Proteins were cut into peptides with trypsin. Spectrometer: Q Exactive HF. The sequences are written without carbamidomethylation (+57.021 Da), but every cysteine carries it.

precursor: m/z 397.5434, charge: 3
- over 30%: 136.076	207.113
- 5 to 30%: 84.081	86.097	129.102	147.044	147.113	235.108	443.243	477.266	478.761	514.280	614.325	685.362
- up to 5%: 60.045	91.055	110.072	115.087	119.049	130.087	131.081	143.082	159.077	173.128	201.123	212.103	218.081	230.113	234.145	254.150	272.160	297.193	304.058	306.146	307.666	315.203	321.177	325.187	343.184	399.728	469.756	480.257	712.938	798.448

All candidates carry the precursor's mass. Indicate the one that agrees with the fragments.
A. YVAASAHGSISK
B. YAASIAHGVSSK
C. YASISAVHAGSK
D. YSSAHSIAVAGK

(B)
b and y ions with a match: 3 for A, 15 for B, 5 for C and 2 for D.

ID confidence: secure, 99%
Assignments: immonium S (60.045), immonium K-17 (84.081), immonium L/I (86.097), immonium H (110.072), internal AA-28 (115.087), y1-18 (129.102), y1-17 (130.087), internal AS-28 (131.081), immonium Y (136.076), internal AA (143.082), y1 (147.113), internal AS (159.077), internal SI-28 (173.128), internal SI (201.123), a2 (207.113), internal AAS-18 (212.103), internal AAS (230.113), y2 (234.145), b2 (235.108), internal ASI-18 (254.150), internal ASI (272.160), b3 (306.146), y6^2+ (307.666), y3 (321.177), y7^2+ (343.184), y8^2+ (399.728), y9^2+ (443.243), y10-18^2+ (469.756), y5 (477.266), y10^2+ (478.761), y11^2+ (514.280), y6 (614.325), y7 (685.362), y8 (798.448)